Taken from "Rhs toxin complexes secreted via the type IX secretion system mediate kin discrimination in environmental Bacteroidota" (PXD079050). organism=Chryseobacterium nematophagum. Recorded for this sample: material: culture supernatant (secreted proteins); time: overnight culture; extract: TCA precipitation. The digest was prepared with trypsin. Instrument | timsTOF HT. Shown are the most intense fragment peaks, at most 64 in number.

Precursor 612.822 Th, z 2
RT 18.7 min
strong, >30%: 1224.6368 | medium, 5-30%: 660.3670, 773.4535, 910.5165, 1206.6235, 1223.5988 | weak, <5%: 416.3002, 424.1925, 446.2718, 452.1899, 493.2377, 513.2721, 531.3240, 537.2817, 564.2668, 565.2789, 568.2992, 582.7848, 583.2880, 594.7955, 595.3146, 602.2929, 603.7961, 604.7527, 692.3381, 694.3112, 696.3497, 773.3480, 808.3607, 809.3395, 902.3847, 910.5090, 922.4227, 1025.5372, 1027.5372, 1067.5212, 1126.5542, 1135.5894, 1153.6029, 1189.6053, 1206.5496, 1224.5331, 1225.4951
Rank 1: AQDHIEDLKR - 0.99
Elemental formula: C51H85N17O18
Backbone bonds with an ion: 8 of 9
Source protein: NH(3)-dependent NAD(+) synthetase (nadE, A0A3M7L9J0)
Position in protein: 67-76
Order not shown by the fragments: K9-R10
Peak identities:
* 416.30 = y3
* 424.19 = a4
* 452.19 = b4
* 513.27 = y8++
* 531.32 = y4
* 537.28 = a5
* 565.28 = b5
* 568.30 = y9-H2O++
* 660.37 = y5
* 694.31 = b6
* 773.45 = y6
* 809.34 = b7
* 910.51 = y7
* 922.42 = b8
* 1025.54 = y8
* 1135.59 = y9-H2O
* 1153.60 = y9
* 1224.64 = precursor